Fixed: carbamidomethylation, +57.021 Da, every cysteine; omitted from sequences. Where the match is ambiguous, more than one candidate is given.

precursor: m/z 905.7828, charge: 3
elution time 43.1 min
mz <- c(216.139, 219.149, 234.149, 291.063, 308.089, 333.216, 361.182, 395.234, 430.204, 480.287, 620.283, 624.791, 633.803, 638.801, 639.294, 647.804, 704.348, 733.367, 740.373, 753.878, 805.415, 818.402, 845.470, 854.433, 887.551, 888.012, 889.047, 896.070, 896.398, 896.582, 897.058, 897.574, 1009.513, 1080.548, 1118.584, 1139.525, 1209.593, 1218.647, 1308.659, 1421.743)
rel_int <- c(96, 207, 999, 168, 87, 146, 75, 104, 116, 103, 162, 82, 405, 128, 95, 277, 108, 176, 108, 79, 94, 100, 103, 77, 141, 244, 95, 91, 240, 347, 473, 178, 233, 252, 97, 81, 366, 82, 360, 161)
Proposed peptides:
* [Carbamyl]-AFVNQHLCGSHLVEALYLVCGER 90%
Mods: carbamylation on the N-terminus
Calculated monoisotopic mass: 2714.3057 Da
Precursor mass error: +7.7 ppm
Explained intensity: 24%
Observed mass: 2714.327 Da
Stretches of unproven order: A1-V3, N4-H11, L16-Y17, V19-R23
Annotated peaks: 361.182 [b3] | 620.283 [y5] | 733.367 [y6] | 1009.513 [y8] | 1080.548 [y9] | 1209.593 [y10] | 1308.659 [y11] | 1421.743 [y12]

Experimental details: The sample originates from Homo sapiens. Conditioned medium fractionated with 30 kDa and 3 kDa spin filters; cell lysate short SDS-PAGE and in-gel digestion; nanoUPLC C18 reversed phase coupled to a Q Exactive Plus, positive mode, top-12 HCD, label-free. The sample: strain: primary adipose-derived stem cells; medium: StemPro E8 serum- and albumin-free medium; time: 24 h preconditioning; method: nanoUPLC C18 reversed phase, Q Exactive Plus, positive mode, label-free. Fragmentation method: HCD.